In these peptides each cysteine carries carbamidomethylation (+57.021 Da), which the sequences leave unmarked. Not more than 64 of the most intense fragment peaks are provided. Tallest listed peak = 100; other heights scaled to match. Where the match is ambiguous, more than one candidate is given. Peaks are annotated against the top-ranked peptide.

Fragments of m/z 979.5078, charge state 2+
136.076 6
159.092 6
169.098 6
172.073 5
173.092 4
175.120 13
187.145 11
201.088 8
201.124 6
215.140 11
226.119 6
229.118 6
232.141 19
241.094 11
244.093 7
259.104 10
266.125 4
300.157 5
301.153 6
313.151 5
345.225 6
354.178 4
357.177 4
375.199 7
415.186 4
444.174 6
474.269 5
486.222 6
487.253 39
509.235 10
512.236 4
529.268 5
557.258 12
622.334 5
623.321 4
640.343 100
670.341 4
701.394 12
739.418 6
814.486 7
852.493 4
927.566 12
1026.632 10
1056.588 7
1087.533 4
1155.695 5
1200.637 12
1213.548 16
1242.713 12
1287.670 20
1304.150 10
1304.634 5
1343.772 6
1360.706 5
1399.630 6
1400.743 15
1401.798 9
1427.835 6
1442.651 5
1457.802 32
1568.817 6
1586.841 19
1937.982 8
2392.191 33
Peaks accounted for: y14 at 1457.802, y15 at 1586.841, y1 at 175.120, y11 at 1242.713, y8 at 927.566, y6 at 701.394, b3-H2O at 241.094, b3 at 259.104, y9 at 1026.632, internal EGG at 244.093, y3 at 375.199, y7 at 814.486, y12 at 1343.772, y15-H2O at 1568.817, y10 at 1155.695, y4 at 474.269, b2 at 172.073, internal IEG at 300.157, internal IEGG at 357.177, b4-H2O at 354.178
Best candidate: GNSIEGGTSEVLLNIVAER
Confidence in the match: probable, 90%
Mods: none
Calculated monoisotopic mass: 1957.0116 Da
Precursor error: -5.4 ppm
Share of listed intensity explained: 28%
Cleavages seen: 14 of 18
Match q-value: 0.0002
Species: Streptomyces rimosus
Precursor neutral mass: 1957.001 Da
Residues the ladder does not order: G1-N2, N14-I15, A17-E18

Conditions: Organism(s): Streptomyces rimosus subsp. rimosus. Experimental condition: material: cells. Protein digestion was performed with trypsin. Mass spectrometer: Q Exactive HF. These are deconvoluted peaks, so an ion of higher charge, the precursor included, can appear at its 1+ m/z.